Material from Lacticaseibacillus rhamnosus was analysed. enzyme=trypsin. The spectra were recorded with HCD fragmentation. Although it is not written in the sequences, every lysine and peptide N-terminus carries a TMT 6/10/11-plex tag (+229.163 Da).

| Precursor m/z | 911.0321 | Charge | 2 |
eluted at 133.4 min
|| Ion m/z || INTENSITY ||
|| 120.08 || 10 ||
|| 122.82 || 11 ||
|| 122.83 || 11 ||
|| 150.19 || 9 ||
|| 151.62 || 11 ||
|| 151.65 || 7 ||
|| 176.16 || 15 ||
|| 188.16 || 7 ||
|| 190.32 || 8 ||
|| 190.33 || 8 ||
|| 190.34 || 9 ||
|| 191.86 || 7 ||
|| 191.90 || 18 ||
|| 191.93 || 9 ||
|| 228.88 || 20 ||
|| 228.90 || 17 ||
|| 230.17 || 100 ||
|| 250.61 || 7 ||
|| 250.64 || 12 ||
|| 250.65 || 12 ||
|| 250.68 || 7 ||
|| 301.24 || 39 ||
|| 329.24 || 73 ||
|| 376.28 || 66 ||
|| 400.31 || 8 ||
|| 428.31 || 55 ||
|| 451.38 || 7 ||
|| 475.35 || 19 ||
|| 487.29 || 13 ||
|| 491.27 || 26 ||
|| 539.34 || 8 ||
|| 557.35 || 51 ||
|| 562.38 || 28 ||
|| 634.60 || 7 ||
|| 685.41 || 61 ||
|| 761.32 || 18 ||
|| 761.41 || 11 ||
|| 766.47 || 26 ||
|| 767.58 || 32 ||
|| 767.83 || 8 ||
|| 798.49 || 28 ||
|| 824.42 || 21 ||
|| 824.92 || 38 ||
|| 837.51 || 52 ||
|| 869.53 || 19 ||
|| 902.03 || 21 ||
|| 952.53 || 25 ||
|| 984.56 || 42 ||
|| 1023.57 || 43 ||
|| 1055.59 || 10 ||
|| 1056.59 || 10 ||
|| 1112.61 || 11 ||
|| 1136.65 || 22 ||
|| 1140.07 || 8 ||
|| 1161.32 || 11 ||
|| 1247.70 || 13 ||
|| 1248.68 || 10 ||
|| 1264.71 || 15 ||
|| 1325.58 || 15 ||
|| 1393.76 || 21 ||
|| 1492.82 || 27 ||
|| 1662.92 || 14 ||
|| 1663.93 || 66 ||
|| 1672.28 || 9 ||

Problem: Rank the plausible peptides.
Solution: VVEQLADAGFSVK (99%)

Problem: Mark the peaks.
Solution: 120.08 [F immonium], 230.17 [whole tag], 301.24 [a1], 329.24 [b1], 376.28 [y1], 400.31 [a2], 428.31 [b2], 475.35 [y2], 539.34 [b3-H2O], 557.35 [b3], 562.38 [y3], 685.41 [b4], 766.47 [y5], 798.49 [b5], 837.51 [y6], 869.53 [b6], 902.03 [precursor-H2O^2], 952.53 [y7], 984.56 [b7], 1023.57 [y8], 1055.59 [b8], 1056.59 [b8+i], 1112.61 [b9], 1136.65 [y9], 1264.71 [y10], 1393.76 [y11], 1492.82 [y12]

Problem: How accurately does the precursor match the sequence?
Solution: Expected m/z 911.0297; deviation +2.6 ppm.